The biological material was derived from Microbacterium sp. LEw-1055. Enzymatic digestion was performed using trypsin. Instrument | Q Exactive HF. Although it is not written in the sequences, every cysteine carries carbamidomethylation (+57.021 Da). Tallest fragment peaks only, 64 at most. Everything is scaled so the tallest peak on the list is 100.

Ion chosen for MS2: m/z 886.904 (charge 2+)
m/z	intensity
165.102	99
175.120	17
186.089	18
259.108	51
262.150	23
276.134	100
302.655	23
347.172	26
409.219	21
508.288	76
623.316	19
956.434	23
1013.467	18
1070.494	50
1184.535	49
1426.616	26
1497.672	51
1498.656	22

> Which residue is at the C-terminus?
R (arginine).

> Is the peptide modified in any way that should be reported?
No, nothing to report.

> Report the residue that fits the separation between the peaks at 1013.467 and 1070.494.
A difference of 57.027 is observed; it matches glycine (G), residue mass 57.021.

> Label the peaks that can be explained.
y1 +R	175.120
y2 +S	262.150
y3 +F	409.219
y4 +V	508.288
y5 +D	623.316
y8 +GFE	956.434
y9 +G	1013.467
y10 +G	1070.494
y11 +N	1184.535
y14 +GGQ	1426.616
y15 +A	1497.672
b2 +FQ	276.134
b3 +A	347.172
b2-NH3	259.108
int(GQ)	186.089

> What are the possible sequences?
FQAGGQNGGGFEDVFSR
How sure: 99%
Other candidates: none

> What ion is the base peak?
The peak at m/z 276.134 is b2: the first 2 residues (FQ), charge 1+.

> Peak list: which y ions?
y1, y2, y3, y4, y5, y8, y9, y10, y11, y14 and y15.